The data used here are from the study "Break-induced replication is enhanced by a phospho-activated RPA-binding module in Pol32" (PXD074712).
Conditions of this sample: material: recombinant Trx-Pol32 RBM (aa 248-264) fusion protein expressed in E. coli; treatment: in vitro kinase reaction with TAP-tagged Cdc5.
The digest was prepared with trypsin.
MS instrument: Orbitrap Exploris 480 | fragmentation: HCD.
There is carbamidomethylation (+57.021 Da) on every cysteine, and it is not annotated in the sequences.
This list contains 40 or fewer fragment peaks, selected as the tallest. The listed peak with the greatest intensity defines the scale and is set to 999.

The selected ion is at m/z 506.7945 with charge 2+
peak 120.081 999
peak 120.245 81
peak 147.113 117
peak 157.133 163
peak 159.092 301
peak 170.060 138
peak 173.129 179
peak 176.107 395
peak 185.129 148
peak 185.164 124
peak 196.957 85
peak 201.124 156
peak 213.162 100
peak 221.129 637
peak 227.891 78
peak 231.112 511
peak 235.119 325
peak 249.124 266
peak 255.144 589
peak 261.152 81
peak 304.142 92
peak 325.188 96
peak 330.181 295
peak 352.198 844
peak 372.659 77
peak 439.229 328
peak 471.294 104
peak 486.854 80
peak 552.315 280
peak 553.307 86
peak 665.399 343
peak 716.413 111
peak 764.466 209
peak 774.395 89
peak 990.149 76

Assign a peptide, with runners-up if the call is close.
FTVLISPHV
Confidence: 99%
Alternatives: none

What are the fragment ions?
y2 at 255.144; y3 at 352.198; y4 at 439.229; y5 at 552.315; y6 at 665.399; y7 at 764.466; b2 at 249.124; b2-H2O at 231.112; b3-H2O at 330.181; a2 at 221.129; int(TV-CO) at 173.129; int(VL-CO) at 185.164; int(TV) at 201.124; int(VL) at 213.162; int(PH) at 235.119; F immonium at 120.081

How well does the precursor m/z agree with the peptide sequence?
Using the theoretical m/z of 506.7949, one obtains an error of -0.9 ppm.

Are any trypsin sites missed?
None present.

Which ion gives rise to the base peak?
Peak m/z 120.081 -> F immonium: the immonium ion of phenylalanine.